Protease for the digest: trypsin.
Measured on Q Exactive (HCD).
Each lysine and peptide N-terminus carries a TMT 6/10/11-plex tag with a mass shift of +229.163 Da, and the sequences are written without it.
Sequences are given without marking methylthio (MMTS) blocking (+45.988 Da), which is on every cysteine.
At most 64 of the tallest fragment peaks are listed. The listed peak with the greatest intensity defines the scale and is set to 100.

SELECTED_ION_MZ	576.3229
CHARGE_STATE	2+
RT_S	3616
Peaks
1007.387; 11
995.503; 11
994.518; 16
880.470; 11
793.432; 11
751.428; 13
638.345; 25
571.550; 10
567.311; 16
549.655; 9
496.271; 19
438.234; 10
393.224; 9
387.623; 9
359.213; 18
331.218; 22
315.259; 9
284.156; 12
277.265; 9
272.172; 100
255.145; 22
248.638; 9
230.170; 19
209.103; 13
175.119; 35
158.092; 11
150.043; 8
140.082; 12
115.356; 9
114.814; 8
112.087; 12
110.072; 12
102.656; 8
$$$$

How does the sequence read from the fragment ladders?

Neutral precursor mass: 1150.631 Da, from m/z 576.3229 at charge 2+.

y series | from C-terminus | start H2O + H+ (19.018):
y1 175.119: +156.101 = R
y2 272.172: +97.053 = P
y(n) 793.432: +521.260 = a gap, not read here
From the last y ion to the intact peptide (MH+): 358.21 = E with the terminal +229.16

Stepping through the b ions from the N-terminus, beginning from a proton (1.007):
b1 359.213: +358.206 = E with the terminal +229.16
b2 496.271: +137.058 = H
b3 567.311: +71.040 = A
b4 638.345: +71.034 = A
b5 751.428: +113.083 = L/I
b6 880.470: +129.042 = E
Subtract the last b ion from the whole peptide (MH+, less water): 253.16 = tentatively P + R, order unknown

Answer: the peptide is EHAALEPR, with calculated mass 1150.630 Da. These steps cannot tell L from I.

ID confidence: 0.99
Interpreted peaks: {"imm H": 110.072, "imm R-NH3": 112.087, "y1-NH3": 158.092, "y1": 175.119, "internal HA": 209.103, "tag ion": 230.170, "y2-NH3": 255.145, "y2": 272.172, "a1": 331.218, "b1": 359.213, "internal HAAL": 393.224, "b2": 496.271, "b3": 567.311, "b4": 638.345, "b5": 751.428, "y7": 793.432, "b6": 880.470}